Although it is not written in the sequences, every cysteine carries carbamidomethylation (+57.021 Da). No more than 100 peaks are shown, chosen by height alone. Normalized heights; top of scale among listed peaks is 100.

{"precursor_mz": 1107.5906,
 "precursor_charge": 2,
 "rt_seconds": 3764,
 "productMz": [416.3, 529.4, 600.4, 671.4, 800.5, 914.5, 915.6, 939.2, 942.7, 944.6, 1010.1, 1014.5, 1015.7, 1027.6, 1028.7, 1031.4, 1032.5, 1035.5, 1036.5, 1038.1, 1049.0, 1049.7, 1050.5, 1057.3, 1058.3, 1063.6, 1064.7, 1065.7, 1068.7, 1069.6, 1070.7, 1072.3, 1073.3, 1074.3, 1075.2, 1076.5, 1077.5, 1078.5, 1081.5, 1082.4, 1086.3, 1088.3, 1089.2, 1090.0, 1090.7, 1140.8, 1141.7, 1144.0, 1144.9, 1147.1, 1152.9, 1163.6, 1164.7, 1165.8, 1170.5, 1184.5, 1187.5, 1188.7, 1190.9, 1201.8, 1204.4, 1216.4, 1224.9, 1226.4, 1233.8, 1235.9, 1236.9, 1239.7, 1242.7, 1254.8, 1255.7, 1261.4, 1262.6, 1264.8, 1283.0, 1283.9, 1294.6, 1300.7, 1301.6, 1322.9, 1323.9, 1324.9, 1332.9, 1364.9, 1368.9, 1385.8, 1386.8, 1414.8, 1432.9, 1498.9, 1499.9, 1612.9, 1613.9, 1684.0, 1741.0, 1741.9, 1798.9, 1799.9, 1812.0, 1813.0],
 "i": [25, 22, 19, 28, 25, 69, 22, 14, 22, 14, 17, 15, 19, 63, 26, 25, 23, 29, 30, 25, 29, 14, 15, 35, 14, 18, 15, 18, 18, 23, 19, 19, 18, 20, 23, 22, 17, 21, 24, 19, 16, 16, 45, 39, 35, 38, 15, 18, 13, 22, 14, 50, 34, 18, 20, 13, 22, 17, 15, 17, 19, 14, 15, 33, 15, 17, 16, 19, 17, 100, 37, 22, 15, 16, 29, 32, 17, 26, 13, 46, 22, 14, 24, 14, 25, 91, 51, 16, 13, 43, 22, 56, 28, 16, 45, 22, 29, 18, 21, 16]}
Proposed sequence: TPGFAGANLMNLLNEAAILAGR, probability 99%
Calculated monoisotopic mass: 2213.1627 Da
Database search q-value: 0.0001
Precursor neutral mass: 2213.167 Da
Order not shown by the fragments: P2-F4, L19-R22
Ion assignments: 416.3: y4, 529.4: y5, 600.4: y6, 671.4: y7, 800.5: y8, 914.5: y9, 1027.6: y10, 1140.8: y11, 1254.8: y12, 1385.8: y13, 1498.9: y14, 1612.9: y15, 1684.0: y16, 1741.0: y17, 1812.0: y18, 1057.3: y21^2, 1187.5: b12, 1300.7: b13, 1414.8: b14, 1798.9: b18, 1170.5: b12-NH3, 915.6: y9 isotope, 1028.7: y10 isotope, 1141.7: y11 isotope, 1188.7: b12 isotope, 1255.7: y12 isotope, 1301.6: b13 isotope, 1386.8: y13 isotope, 1499.9: y14 isotope, 1613.9: y15 isotope, 1741.9: y17 isotope, 1799.9: b18 isotope, 1813.0: y18 isotope

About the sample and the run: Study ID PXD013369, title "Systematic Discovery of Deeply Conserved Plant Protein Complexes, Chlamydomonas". Organism of origin: Chlamydomonas reinhardtii. Experimental condition: run type: fraction series; material: whole cells; fraction: 50. Protein cleavage by trypsin. Fragmentation = CID. Fragment m/z values are accurate only to about 0.5.